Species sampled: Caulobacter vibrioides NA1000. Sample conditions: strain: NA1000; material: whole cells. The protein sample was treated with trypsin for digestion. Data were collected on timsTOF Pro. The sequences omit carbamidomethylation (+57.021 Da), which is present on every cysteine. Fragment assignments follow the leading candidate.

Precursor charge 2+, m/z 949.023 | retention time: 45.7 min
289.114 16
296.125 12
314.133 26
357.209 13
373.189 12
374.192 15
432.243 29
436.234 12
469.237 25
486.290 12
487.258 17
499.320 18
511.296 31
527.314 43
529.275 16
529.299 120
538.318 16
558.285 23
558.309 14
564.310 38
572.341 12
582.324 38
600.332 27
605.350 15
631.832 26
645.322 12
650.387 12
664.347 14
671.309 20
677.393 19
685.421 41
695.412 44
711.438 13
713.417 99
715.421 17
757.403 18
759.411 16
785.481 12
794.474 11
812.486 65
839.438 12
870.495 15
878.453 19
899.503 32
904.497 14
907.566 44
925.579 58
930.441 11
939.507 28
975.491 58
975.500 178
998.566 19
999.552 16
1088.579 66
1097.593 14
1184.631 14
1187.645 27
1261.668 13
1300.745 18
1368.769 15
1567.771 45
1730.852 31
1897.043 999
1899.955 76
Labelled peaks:
432.243	y4
529.299	y5 +P
757.403	y7 +LD
870.495	y8 +I
998.566	y10 +GA
1184.631	y11 +W
357.209	b3 +KLD
527.314	b5 +AV
713.417	b7 +SV
899.503	b8 +W
1368.769	b13
511.296	y5-H2O
695.412	b7-H2O
939.507	b9-NH3
499.320	a5
685.421	a7
1897.043	parent
Top hit: KLDAVSVWGAILDPIGDK
Conf.: fairly high
Chemical formula: C87H141N21O26; Intensity explained: 55%; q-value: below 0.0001; Source protein: CDP-diacylglycerol--glycerol-3-phosphate 3-phosphatidyltransferase (CCNA_03002, A0A0H3CAH8); Protein positions: 69-86; Observed mass: 1896.031 Da